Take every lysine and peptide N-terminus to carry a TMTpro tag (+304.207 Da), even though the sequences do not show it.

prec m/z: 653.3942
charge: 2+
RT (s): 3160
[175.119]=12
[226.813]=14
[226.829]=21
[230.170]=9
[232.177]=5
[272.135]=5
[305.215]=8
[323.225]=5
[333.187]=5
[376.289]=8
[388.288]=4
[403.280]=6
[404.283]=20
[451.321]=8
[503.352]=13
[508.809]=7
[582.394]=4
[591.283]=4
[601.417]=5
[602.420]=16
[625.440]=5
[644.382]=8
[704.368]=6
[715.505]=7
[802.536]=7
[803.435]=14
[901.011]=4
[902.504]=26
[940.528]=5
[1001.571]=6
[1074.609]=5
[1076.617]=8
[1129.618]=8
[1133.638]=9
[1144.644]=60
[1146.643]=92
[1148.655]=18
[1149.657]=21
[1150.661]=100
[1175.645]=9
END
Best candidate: VVVLSNTNR, 99%
Modified residues: only the fixed ones; Molecular formula: C50[13C]7H101N15[15N]2O17; Precursor mass error: +0.1 ppm; Matched intensity: 26%; Cleavages seen: 6 of 8; Measured neutral mass: 1304.774 Da; Order not fixed by the main ion series: N6-N8
Assigned peaks: 902.504 y(8) | 404.283 b(1) | 602.420 b(3) | 803.435 y(7) | 503.352 b(2) | 175.119 y(1) | 376.289 a(1) | 644.382 prec-H2O++ | 305.215 tag ion | 715.505 b(4) | 802.536 b(5) | 704.368 y(6) | 272.135 y(2)-NH3 | 591.283 y(5)

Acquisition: Digestion was done with trypsin. Recorded on Orbitrap Fusion Lumos.